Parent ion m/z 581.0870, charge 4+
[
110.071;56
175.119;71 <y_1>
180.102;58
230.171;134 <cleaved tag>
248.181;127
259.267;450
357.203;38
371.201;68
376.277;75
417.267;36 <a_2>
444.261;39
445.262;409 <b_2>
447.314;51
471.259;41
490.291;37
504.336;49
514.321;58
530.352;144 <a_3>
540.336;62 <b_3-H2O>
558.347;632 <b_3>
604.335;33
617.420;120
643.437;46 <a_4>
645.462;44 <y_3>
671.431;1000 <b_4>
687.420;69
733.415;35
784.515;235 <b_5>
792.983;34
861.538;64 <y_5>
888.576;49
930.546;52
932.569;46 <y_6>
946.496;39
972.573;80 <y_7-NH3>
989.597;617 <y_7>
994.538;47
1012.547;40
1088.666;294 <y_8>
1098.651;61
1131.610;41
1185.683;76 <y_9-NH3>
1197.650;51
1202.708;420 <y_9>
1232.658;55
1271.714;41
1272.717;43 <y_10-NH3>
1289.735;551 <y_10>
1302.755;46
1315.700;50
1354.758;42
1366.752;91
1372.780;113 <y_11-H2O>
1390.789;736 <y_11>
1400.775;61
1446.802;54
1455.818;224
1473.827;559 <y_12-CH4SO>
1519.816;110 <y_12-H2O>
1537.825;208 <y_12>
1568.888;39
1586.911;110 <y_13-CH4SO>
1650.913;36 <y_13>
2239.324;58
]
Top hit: (tmt)-NTILIM(ox)TSNVGASELK(tmt)R
Estimated probability: 99%
Competing matches: none
Modifications: a TMT 6/10/11-plex tag on the N-terminus, oxidation on M6 and a TMT 6/10/11-plex tag on K16
Molecular formula: C94[13C]8H179N25[15N]2O31S
Monoisotopic mass: 2320.3190 Da
Matched intensity: 73%
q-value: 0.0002
Measured neutral mass: 2320.319 Da

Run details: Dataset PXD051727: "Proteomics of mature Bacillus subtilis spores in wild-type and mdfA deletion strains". The sample comes from Bacillus subtilis PY79. Sample conditions: strain: PY79; material: mature spores; extract: high pH reversed-phase peptide fraction; fraction: 7. The proteins had been digested by trypsin. Mass spectrometer used: Orbitrap Fusion.